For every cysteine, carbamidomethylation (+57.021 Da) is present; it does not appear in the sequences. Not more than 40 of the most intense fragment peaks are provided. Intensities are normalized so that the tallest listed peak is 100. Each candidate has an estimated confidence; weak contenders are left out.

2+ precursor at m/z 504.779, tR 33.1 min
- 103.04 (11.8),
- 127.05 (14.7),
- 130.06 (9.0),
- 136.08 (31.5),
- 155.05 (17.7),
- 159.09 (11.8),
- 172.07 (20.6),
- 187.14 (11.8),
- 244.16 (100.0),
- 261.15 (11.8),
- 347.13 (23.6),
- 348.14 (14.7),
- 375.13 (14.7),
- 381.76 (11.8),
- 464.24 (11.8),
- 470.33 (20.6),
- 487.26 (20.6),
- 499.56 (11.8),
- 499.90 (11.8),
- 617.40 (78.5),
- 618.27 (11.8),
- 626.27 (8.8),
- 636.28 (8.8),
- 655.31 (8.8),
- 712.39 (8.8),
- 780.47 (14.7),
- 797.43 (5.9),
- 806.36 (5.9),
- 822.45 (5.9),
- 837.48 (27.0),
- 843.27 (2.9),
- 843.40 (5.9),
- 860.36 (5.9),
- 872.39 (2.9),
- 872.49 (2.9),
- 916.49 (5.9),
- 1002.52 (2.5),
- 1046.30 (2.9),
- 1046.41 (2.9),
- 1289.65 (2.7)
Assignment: GNGYFLLPK (very high)
Bond coverage: 5 of 8; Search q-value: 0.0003; Protein match: Protein PHLOEM PROTEIN 2-LIKE A1-like (E5676_scaffold1317G00730, A0A5D3BZV6); Position in protein: 12-20; Observed mass: 1007.543 Da
Annotation:
- 103.04 (11.8) unknown,
- 127.05 (14.7) unknown,
- 130.06 (9.0) unknown,
- 136.08 (31.5) immonium Y,
- 155.05 (17.7) b2-NH3,
- 159.09 (11.8) unknown,
- 172.07 (20.6) b2,
- 187.14 (11.8) unknown,
- 244.16 (100.0) y2,
- 261.15 (11.8) unknown,
- 347.13 (23.6) unknown,
- 348.14 (14.7) unknown,
- 375.13 (14.7) b4-NH3,
- 381.76 (11.8) unknown,
- 464.24 (11.8) unknown,
- 470.33 (20.6) y4,
- 487.26 (20.6) unknown,
- 499.56 (11.8) unknown,
- 499.90 (11.8) unknown,
- 617.40 (78.5) y5,
- 618.27 (11.8) unknown,
- 626.27 (8.8) unknown,
- 636.28 (8.8) unknown,
- 655.31 (8.8) unknown,
- 712.39 (8.8) unknown,
- 780.47 (14.7) y6,
- 797.43 (5.9) unknown,
- 806.36 (5.9) unknown,
- 822.45 (5.9) unknown,
- 837.48 (27.0) y7,
- 843.27 (2.9) unknown,
- 843.40 (5.9) unknown,
- 860.36 (5.9) unknown,
- 872.39 (2.9) unknown,
- 872.49 (2.9) unknown,
- 916.49 (5.9) unknown,
- 1002.52 (2.5) unknown,
- 1046.30 (2.9) unknown,
- 1046.41 (2.9) unknown,
- 1289.65 (2.7) unknown

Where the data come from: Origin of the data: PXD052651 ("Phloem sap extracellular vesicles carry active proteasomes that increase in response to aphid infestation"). The origin of the sample is Cucumis melo var. momordica. Sample details: material: phloem sap extracellular vesicles. Protease: trypsin. Note that the instrument was TripleTOF 5600.